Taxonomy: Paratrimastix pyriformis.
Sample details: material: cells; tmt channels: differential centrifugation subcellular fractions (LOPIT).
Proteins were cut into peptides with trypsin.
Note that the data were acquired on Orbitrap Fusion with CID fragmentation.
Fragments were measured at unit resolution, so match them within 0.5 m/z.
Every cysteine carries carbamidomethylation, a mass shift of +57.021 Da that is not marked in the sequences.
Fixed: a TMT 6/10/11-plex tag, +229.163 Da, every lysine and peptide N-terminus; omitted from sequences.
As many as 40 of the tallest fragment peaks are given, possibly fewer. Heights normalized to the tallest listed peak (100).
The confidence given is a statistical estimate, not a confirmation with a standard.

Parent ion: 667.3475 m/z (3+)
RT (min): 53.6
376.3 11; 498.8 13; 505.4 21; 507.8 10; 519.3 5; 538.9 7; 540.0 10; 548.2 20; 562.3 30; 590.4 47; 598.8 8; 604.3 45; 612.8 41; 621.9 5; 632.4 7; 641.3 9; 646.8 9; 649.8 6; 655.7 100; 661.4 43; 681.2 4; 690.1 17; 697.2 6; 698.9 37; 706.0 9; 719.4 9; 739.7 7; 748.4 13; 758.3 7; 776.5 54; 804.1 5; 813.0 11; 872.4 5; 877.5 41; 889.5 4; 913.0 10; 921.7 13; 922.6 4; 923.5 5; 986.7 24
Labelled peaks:
776.5 y5
590.4 b4
604.3 y3
661.4 prec-H2O+++
612.8 b11++
877.5 y6
698.9 b13++
986.7 b9
505.4 y2
690.1 b13-H2O++
748.4 b14++
813.0 b15++
376.3 y1
507.8 y7++
719.4 y4
641.3 b12++
706.0 y12++
632.4 b12-H2O++
621.9 y10++
519.3 b3
872.4 b8
804.1 b15-H2O++
Leading candidate: SMAAPAGGNHTGDVEK
P(correct): 99%
Also possible: none in contention
Mods: only the fixed ones
Chemical formula: C78[13C]8H140N22[15N]2O28S
Mass error: +0.4 ppm
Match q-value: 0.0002
Taxon: Paratrimastix pyriformis